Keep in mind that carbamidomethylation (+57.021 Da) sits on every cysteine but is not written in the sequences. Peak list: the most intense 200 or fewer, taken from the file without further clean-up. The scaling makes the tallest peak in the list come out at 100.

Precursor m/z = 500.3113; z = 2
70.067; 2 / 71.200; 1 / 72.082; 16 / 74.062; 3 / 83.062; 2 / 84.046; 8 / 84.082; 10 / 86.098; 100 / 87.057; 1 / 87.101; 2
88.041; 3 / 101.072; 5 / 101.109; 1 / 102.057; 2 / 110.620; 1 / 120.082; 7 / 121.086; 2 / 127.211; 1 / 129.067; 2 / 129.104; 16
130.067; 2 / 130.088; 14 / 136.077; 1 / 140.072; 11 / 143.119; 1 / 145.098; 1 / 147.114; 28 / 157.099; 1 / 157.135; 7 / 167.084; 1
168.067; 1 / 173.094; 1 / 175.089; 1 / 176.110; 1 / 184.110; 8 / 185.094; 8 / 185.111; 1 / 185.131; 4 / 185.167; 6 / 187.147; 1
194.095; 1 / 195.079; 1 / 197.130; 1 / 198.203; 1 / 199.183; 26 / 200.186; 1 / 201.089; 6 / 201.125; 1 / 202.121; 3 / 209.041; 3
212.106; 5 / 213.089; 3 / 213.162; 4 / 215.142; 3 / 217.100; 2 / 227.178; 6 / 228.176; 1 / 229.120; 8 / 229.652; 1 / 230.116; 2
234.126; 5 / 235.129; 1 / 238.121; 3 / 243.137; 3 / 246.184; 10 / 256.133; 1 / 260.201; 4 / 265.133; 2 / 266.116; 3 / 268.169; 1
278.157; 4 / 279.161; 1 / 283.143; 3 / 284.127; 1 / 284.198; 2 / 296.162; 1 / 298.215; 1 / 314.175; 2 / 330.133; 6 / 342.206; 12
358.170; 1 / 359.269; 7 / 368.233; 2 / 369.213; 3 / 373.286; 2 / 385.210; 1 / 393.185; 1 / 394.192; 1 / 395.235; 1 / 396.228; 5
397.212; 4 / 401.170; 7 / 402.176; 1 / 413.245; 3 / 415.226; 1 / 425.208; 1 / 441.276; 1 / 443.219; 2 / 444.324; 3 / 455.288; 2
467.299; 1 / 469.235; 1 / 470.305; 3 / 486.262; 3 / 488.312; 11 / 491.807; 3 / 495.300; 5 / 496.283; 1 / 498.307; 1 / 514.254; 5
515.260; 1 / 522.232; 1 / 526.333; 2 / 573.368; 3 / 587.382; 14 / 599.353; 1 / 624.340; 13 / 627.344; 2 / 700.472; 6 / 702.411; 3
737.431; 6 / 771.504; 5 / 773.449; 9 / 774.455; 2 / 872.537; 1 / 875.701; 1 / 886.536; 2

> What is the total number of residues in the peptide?
9 residues long.

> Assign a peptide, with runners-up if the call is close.
LIAVN(deam)DLLK, probability 95%

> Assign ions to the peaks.
72.082 [imm V] | 84.082 [imm K-NH3] | 86.098 [imm L/I] | 87.101 [imm L/I M+1] | 88.041 [imm D] | 101.109 [imm K] | 129.104 [y1-H2O] | 130.088 [y1-NH3] | 147.114 [y1] | 157.135 [int(IA-CO)] | 185.131 [int(IA)] | 199.183 [a2] | 200.186 [a2 M+1] | 201.125 [int(DL-CO)] | 227.178 [b2] | 229.120 [int(DL)] | 260.201 [y2] | 284.198 [int(IAV)] | 298.215 [b3] | 330.133 [int(VN(deam)D)] | 342.206 [int(DLL)] | 373.286 [y3] | 401.170 [int(AVN(deam)D)] | 402.176 [int(AVN(deam)D) M+1] | 443.219 [int(VN(deam)DL)] | 470.305 [y4-H2O] | 488.312 [y4] | 491.807 [p-NH3++] | 599.353 [a6] | 627.344 [b6] | 702.411 [y6] | 773.449 [y7] | 774.455 [y7 M+1] | 886.536 [y8]

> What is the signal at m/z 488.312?
Peak at m/z 488.312, assigned y4: the last 4 residues (DLLK), charge 1+.

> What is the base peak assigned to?
m/z 86.098 is due to imm L/I, that is, the immonium ion of leucine or isoleucine.